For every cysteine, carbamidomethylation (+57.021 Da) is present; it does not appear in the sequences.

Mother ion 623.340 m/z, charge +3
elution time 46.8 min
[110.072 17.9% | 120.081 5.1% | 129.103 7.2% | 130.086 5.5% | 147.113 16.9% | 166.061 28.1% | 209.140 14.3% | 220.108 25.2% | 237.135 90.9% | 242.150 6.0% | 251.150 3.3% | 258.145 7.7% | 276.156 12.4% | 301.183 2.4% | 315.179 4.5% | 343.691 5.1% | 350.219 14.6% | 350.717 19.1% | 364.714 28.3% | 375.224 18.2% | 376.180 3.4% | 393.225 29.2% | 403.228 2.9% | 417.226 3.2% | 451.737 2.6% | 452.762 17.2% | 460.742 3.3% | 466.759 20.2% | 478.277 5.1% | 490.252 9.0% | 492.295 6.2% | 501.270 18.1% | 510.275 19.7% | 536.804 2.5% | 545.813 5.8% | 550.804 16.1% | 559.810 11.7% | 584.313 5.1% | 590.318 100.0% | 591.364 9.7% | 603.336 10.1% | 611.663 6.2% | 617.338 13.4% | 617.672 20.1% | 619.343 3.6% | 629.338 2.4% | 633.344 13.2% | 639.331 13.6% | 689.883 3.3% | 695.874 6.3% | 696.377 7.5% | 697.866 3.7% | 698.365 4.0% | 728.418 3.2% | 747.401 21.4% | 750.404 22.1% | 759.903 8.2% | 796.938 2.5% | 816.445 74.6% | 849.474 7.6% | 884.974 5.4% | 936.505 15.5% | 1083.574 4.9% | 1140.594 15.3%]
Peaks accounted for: 147.113: y1; 276.156: y2; 375.224: y3; 490.252: y4; 603.336: y5; 750.404: y6; 849.474: y7; 936.505: y8; 1083.574: y9; 1140.594: y10; 639.331: y11 2+; 695.874: y12 2+; 759.903: y13 2+; 816.445: y14 2+; 884.974: y15 2+; 590.318: y15 3+; 237.135: b2; 350.219: b3; 478.277: b4; 591.364: b5; 728.418: b6; 364.714: b6 2+; 393.225: b7 2+; 466.759: b8 2+; 510.275: b9 2+; 559.810: b10 2+; 633.344: b11 2+; 689.883: b12 2+; 747.401: b13 2+; 796.938: b14 2+; 129.103: y1-H2O; 130.086: y1-NH3; 258.145: y2-H2O; 501.270: b9-H2O 2+; 550.804: b10-H2O 2+; 209.140: a2; 617.338: prec-H2O 3+; 242.150: int(LQ); 251.150: int(HL); 492.295: int(HLQL); 110.072: H immonium; 120.081: F immonium; 617.672: prec-H2O 3+ isotope; 696.377: y12 2+ isotope
Peptide: VHLQLHGFSVFIDVEK (prob. 0.99)
Mods: none | Molecular formula: C88H134N22O23 | Order taken from the database: none

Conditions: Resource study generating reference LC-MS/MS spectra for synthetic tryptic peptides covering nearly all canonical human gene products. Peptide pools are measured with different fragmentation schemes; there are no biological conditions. The peptide ions were fragmented by HCD. No biological sample was used; the peptides were synthesised.